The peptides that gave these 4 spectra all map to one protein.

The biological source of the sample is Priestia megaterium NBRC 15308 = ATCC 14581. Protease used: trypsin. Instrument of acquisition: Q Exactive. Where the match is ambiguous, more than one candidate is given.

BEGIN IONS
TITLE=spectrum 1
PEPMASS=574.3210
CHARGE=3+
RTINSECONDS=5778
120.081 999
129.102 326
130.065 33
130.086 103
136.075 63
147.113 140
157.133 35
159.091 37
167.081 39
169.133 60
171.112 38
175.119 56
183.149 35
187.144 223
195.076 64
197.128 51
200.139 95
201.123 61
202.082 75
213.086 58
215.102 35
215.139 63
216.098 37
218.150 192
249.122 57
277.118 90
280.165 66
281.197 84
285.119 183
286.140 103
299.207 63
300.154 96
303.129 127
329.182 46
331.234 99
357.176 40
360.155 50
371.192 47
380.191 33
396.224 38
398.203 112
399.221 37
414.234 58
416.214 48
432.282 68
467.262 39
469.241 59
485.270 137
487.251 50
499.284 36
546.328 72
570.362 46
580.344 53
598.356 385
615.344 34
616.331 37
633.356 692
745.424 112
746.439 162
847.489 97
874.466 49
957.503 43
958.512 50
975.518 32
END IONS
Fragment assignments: 147.113 (y1 +K), 218.150 (y2 +A), 331.234 (y3 +L), 432.282 (y4 +T), 546.328 (y5 +N), 633.356 (y6 +S), 746.439 (y7 +I), 847.489 (y8 +T), 200.139 (b2 +KA), 299.207 (b3 +V), 414.234 (b4 +D), 485.270 (b5 +A), 598.356 (b6 +L), 745.424 (b7 +F), 874.466 (b8 +E), 975.518 (b9 +T), 129.102 (y1-H2O), 130.086 (y1-NH3), 201.123 (y2-NH3), 615.344 (y6-H2O), 616.331 (y6-NH3), 958.512 (y9-H2O), 281.197 (b3-H2O), 396.224 (b4-H2O), 467.262 (b5-H2O), 580.344 (b6-H2O), 957.503 (b9-H2O), 570.362 (a6), 171.112 (internal AV), 187.144 (internal TI-CO), 197.128 (internal TI-H2O), 202.082 (internal SN), 215.102 (internal VD), 215.139 (internal TI), 216.098 (internal NT), 249.122 (internal FE-CO), 277.118 (internal FE), 285.119 (internal SNT-H2O), 286.140 (internal AVD), 300.154 (internal DAL), 303.129 (internal SNT), 329.182 (internal NTL), 357.176 (internal AVDA), 399.221 (internal VDAL), 416.214 (internal TISN), 120.081 (imm. F)
Interpretation: KAVDALFETISNTLAK
P(correct): 99%

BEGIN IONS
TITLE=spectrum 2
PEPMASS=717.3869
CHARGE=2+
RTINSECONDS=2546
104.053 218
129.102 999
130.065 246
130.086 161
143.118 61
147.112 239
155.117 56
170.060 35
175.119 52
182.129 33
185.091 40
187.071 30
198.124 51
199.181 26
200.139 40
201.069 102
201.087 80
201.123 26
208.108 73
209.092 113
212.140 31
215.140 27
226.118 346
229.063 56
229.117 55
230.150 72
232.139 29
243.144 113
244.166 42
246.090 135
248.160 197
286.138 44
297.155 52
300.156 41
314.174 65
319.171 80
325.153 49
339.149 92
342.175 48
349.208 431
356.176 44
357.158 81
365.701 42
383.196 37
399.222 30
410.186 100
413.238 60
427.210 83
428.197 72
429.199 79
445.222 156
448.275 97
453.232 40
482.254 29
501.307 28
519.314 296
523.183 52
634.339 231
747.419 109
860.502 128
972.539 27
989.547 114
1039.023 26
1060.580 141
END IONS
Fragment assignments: 147.112 (y1 +K), 248.160 (y2 +T), 349.208 (y3 +T), 448.275 (y4 +V), 519.314 (y5 +A), 634.339 (y6 +D), 747.419 (y7 +I), 860.502 (y8 +L), 989.547 (y9 +E), 1060.580 (y10 +A), 246.090 (b2 +MN), 445.222 (b4 +KA), 129.102 (y1-H2O), 130.086 (y1-NH3), 230.150 (y2-H2O), 501.307 (y5-H2O), 365.701 (y7-NH3^2), 229.063 (b2-NH3), 356.176 (b3-H2O), 357.158 (b3-NH3), 427.210 (b4-H2O), 428.197 (b4-NH3), 187.071 (internal DA), 200.139 (internal KA), 201.087 (internal AE), 201.123 (internal VT), 229.117 (internal ID), 243.144 (internal NK), 286.138 (internal DAV), 300.156 (internal IDA), 399.222 (internal IDAV), 413.238 (internal LIDA), 104.053 (imm. M)
Interpretation: MNKAELIDAVTTK
P(correct): 99%

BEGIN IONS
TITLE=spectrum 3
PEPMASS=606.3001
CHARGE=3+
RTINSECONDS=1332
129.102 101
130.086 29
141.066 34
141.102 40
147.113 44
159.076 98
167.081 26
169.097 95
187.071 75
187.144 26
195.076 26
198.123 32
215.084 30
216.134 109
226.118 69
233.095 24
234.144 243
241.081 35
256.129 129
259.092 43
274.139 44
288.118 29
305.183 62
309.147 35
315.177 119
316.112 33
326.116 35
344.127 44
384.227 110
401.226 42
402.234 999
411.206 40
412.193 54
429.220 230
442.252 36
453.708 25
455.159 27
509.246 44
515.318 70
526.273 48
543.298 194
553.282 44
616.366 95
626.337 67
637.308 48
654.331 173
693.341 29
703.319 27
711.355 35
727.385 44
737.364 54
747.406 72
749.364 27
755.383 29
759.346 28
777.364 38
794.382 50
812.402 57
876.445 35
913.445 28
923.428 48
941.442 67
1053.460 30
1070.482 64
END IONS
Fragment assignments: 147.113 (y1 +K), 234.144 (y2 +S), 305.183 (y3 +A), 402.234 (y4 +P), 515.318 (y5 +I), 616.366 (y6 +T), 747.406 (y7 +M), 876.445 (y8 +E), 159.076 (b2 +TG), 315.177 (b3 +R), 429.220 (b4 +N), 526.273 (b5 +P), 654.331 (b6 +Q), 755.383 (b7 +T), 812.402 (b8 +G), 941.442 (b9 +E), 1070.482 (b10 +E), 129.102 (y1-H2O), 130.086 (y1-NH3), 216.134 (y2-H2O), 384.227 (y4-H2O), 141.066 (b2-H2O), 411.206 (b4-H2O), 412.193 (b4-NH3), 509.246 (b5-NH3), 637.308 (b6-NH3), 737.364 (b7-H2O), 794.382 (b8-H2O), 923.428 (b9-H2O), 1053.460 (b10-NH3), 401.226 (a4), 626.337 (a6), 727.385 (a7), 913.445 (a9), 141.102 (internal PA-CO), 169.097 (internal PA), 187.071 (internal GE), 198.123 (internal PQ-CO), 215.084 (internal MT-H2O), 226.118 (internal PQ), 233.095 (internal MT), 241.081 (internal EE-H2O), 256.129 (internal PAS), 259.092 (internal EE), 288.118 (internal TGE), 316.112 (internal GEE)
Interpretation: TGRNPQTGEEMTIPASK
P(correct): 99%

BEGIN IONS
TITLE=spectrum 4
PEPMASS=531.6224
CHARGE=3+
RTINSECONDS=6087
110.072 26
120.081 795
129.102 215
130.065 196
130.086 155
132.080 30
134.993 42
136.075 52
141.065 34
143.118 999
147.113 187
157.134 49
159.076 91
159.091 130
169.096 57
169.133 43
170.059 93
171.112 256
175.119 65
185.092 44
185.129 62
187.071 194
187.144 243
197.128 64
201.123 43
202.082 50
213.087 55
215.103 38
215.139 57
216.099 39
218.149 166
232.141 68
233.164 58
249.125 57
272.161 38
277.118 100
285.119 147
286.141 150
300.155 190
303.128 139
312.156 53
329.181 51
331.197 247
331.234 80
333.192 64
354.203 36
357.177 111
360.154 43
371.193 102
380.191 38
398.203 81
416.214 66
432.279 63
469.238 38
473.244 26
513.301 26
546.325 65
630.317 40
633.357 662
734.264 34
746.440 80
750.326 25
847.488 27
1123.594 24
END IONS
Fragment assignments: 147.113 (y1 +K), 218.149 (y2 +A), 331.234 (y3 +L), 432.279 (y4 +T), 546.325 (y5 +N), 633.357 (y6 +S), 746.440 (y7 +I), 847.488 (y8 +T), 1123.594 (y10 +FE), 171.112 (b2 +AV), 286.141 (b3 +D), 357.177 (b4 +A), 129.102 (y1-H2O), 130.086 (y1-NH3), 201.123 (y2-NH3), 143.118 (a2), 329.181 (a4), 157.134 (internal AL-CO), 159.076 (internal DA-CO), 185.129 (internal AL), 187.071 (internal DA), 187.144 (internal TI-CO), 197.128 (internal TI-H2O), 202.082 (internal SN), 215.103 (internal VD), 215.139 (internal TI), 216.099 (internal NT), 249.125 (internal FE-CO), 277.118 (internal FE), 285.119 (internal SNT-H2O), 300.155 (internal DAL), 303.128 (internal SNT), 416.214 (internal TISN), 120.081 (imm. F)
Interpretation: AVDALFETISNTLAK
P(correct): 99%

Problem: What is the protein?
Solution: DNA-binding protein HU (hup, A0A0B6AQY1).

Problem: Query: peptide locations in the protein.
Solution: MNKAELIDAVTTK (1-13), KAVDALFETISNTLAK (23-38), AVDALFETISNTLAK (24-38), TGRNPQTGEEMTIPASK (59-75).

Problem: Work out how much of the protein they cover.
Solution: 46 of 92 residues (50%).